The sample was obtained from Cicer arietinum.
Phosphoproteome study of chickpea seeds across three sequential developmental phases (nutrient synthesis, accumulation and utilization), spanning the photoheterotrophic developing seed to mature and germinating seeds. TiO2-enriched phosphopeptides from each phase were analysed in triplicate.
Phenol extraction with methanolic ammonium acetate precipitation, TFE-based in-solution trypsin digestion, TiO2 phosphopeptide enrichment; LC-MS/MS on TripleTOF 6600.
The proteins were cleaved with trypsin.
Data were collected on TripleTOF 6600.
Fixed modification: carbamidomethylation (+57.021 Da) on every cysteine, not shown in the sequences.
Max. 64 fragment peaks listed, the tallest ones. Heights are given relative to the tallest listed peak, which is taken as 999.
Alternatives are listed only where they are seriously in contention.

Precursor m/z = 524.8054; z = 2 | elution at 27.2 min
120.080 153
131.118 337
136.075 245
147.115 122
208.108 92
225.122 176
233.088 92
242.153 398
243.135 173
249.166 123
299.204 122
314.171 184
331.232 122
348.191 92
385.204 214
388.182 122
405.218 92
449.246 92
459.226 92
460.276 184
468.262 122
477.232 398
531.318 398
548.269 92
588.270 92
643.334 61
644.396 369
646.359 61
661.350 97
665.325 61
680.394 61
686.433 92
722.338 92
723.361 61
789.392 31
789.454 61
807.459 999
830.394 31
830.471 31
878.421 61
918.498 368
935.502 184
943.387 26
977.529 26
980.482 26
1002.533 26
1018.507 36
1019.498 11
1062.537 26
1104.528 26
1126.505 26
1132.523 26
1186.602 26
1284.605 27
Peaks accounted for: 136.075: Y immonium; 147.115: y1; 225.122: b2-NH3; 242.153: b2; 243.135: internal EI; 314.171: internal LAE; 331.232: y3; 348.191: internal YLA; 388.182: b3-NH3; 405.218: b3; 460.276: y4; 468.262: y8²⁺; 477.232: internal YLAE; 531.318: y5; 644.396: y6; 789.454: y7-H2O; 807.459: y7; 918.498: y8-NH3; 935.502: y8
Likeliest peptide: IQYLAEIAK
Conf.: confident
Formula: C49H81N11O14
Matched intensity: 65%
Cleavages seen: 7 of 8
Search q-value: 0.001
Organism: Cicer arietinum